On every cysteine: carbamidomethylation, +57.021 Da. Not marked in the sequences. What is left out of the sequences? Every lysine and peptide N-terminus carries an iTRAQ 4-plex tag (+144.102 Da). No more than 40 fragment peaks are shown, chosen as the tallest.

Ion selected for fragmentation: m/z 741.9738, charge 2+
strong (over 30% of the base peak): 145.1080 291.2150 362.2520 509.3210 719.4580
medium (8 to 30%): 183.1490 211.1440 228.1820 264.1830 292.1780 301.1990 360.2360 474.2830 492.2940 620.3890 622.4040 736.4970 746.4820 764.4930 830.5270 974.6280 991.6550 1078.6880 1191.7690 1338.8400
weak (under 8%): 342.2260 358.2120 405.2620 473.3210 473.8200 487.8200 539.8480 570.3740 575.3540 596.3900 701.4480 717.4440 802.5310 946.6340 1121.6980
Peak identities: 145.1080 (cleaved tag); 183.1490 (internal PI-CO); 211.1440 (internal PI); 264.1830 (a1); 291.2150 (y1); 292.1780 (b1); 358.2120 (internal PIF); 360.2360 (y5^2+); 362.2520 (y2); 405.2620 (b2); 473.3210 (internal LSK); 474.2830 (b3-H2O); 487.8200 (b6^2+); 492.2940 (b3); 509.3210 (y3); 539.8480 (y7^2+); 570.3740 (internal LSKP); 596.3900 (y8^2+); 622.4040 (y4); 719.4580 (y5); 736.4970 (a4); 746.4820 (b4-H2O); 764.4930 (b4); 946.6340 (a6); 974.6280 (b6); 991.6550 (y6); 1078.6880 (y7); 1121.6980 (b7); 1191.7690 (y8)
First choice: FLSKPIFAK (confidence 0.99)
Mods: only the fixed ones
Calculated mass: 1481.9335 Da
Explained intensity: 83%
Residues the ladder does not order: none

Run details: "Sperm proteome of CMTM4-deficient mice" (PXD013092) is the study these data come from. The sample is from Mus musculus. Recorded for this sample: material: sperm; itraq mix: Cmtm4 knockout and wild type. Peptides were produced with trypsin as the protease. Mass spectrometer used: Q Exactive.